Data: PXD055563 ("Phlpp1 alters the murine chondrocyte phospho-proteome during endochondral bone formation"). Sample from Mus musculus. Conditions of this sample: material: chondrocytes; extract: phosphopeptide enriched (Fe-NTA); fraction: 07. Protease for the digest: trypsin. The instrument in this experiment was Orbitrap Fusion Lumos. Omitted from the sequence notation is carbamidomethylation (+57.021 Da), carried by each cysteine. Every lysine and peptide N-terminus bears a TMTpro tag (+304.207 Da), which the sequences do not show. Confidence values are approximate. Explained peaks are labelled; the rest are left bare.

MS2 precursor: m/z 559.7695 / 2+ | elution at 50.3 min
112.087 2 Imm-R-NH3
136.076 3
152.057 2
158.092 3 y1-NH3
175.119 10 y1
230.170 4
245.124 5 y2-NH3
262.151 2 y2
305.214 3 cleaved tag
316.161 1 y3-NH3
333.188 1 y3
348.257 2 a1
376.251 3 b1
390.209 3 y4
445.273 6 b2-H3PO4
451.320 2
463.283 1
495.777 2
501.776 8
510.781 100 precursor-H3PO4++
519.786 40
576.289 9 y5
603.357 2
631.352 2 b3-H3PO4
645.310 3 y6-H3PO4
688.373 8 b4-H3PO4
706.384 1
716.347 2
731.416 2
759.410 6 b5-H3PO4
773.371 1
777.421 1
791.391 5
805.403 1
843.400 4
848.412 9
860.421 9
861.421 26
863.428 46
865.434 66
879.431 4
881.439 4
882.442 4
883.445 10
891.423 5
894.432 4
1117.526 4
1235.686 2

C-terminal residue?
Residue: arginine (R).

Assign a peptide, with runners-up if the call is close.
AS(+79.97)WGASR
How sure: 99%

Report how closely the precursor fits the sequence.
The computed m/z is 559.7694; the error is therefore +0.2 ppm.

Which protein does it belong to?
Cdc42 effector protein 1 (Cdc42ep1, Q91W92), residues 331 to 337.